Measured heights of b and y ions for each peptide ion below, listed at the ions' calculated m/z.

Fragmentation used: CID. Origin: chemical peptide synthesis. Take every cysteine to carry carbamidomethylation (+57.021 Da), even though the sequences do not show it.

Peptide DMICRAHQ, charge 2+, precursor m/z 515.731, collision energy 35
<pre>
mass=147.076, height=0.06 [y1]
mass=247.075, height=0.31 [b2]
mass=284.135, height=0.15 [y2]
mass=336.156, height=0.08 [y5^2+]
mass=338.649, height=0.02 [b5^2+]
mass=355.172, height=0.07 [y3]
mass=360.159, height=0.09 [b3]
mass=392.698, height=0.52 [y6^2+]
mass=442.697, height=0.92 [b7^2+]
mass=458.218, height=1.00 [y7^2+]
mass=511.274, height=0.04 [y4]
mass=671.304, height=0.64 [y5]
mass=676.291, height=0.12 [b5]
mass=747.328, height=0.36 [b6]
mass=784.388, height=0.27 [y6]
mass=884.387, height=0.79 [b7]
</pre>

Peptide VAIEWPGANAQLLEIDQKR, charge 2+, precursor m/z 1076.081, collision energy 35
<pre>
mass=413.239, height=0.05 [b4]
mass=431.272, height=0.17 [y3]
mass=546.299, height=0.11 [y4]
mass=571.830, height=0.02 [y9^2+]
mass=599.319, height=0.10 [b5]
mass=659.383, height=0.12 [y5]
mass=696.372, height=0.02 [b6]
mass=699.889, height=0.01 [y12^2+]
mass=728.399, height=0.03 [y13^2+]
mass=753.393, height=0.01 [b7]
mass=776.926, height=0.69 [y14^2+]
mass=788.426, height=0.18 [y6]
mass=824.430, height=0.04 [b8]
mass=869.965, height=0.67 [y15^2+]
mass=901.510, height=0.15 [y7]
mass=934.487, height=0.13 [y16^2+]
mass=938.473, height=0.02 [b9]
mass=991.029, height=0.17 [y17^2+]
mass=1009.510, height=0.04 [b10]
mass=1014.594, height=0.13 [y8]
mass=1026.547, height=0.03 [y18^2+]
mass=1137.569, height=0.03 [b11]
mass=1142.653, height=0.08 [y9]
mass=1213.690, height=0.09 [y10]
mass=1250.653, height=0.04 [b12]
mass=1327.733, height=0.14 [y11]
mass=1363.737, height=0.04 [b13]
mass=1398.770, height=0.05 [y12]
mass=1455.791, height=0.10 [y13]
mass=1492.779, height=0.04 [b14]
mass=1552.844, height=1.00 [y14]
mass=1605.864, height=0.02 [b15]
mass=1720.891, height=0.04 [b16]
mass=1738.923, height=0.05 [y15]
mass=1867.966, height=0.01 [y16]
</pre>

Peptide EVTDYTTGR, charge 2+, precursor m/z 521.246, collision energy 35
<pre>
mass=175.119, height=0.02 [y1]
mass=229.118, height=0.09 [b2]
mass=232.140, height=0.17 [y2]
mass=330.166, height=0.01 [b3]
mass=333.188, height=0.41 [y3]
mass=407.190, height=0.34 [y7^2+]
mass=434.236, height=1.00 [y4]
mass=445.193, height=0.03 [b4]
mass=597.299, height=0.35 [y5]
mass=608.256, height=0.05 [b5]
mass=709.304, height=0.02 [b6]
mass=712.326, height=0.22 [y6]
mass=813.374, height=0.39 [y7]
</pre>

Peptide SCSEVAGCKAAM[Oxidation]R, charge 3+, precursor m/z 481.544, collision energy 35
<pre>
mass=248.070, height=0.09 [b2]
mass=393.191, height=0.18 [y3]
mass=405.191, height=0.03 [y7^2+]
mass=440.710, height=0.07 [y8^2+]
mass=464.145, height=0.06 [b4]
mass=490.202, height=0.06 [b9^2+]
mass=554.766, height=0.08 [y10^2+]
mass=598.282, height=1.00 [y11^2+]
mass=678.297, height=0.02 [y12^2+]
</pre>

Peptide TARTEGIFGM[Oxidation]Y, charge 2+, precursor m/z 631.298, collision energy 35
<pre>
mass=329.193, height=0.14 [b3]
mass=386.138, height=0.19 [y3]
mass=430.241, height=0.03 [b4]
mass=533.206, height=0.71 [y4]
mass=540.761, height=0.45 [b10^2+]
mass=545.255, height=0.01 [y9^2+]
mass=559.283, height=0.12 [b5]
mass=616.305, height=0.05 [b6]
mass=646.291, height=0.02 [y5]
mass=703.312, height=0.07 [y6]
mass=729.389, height=1.00 [b7]
mass=832.355, height=0.02 [y7]
mass=876.457, height=0.48 [b8]
mass=933.402, height=0.17 [y8]
mass=1080.514, height=0.06 [b10]
mass=1089.503, height=0.03 [y9]
</pre>

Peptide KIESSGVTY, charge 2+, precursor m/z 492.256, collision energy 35
<pre>
mass=182.081, height=0.53 [y1]
mass=242.186, height=0.03 [b2]
mass=283.129, height=0.87 [y2]
mass=371.229, height=0.22 [b3]
mass=382.197, height=0.02 [y3]
mass=401.719, height=0.25 [b8^2+]
mass=439.219, height=0.07 [y4]
mass=458.261, height=0.05 [b4]
mass=526.251, height=0.04 [y5]
mass=545.293, height=0.06 [b5]
mass=602.314, height=0.02 [b6]
mass=613.283, height=0.24 [y6]
mass=701.383, height=1.00 [b7]
mass=742.325, height=0.07 [y7]
mass=802.430, height=0.93 [b8]
mass=855.409, height=0.02 [y8]
</pre>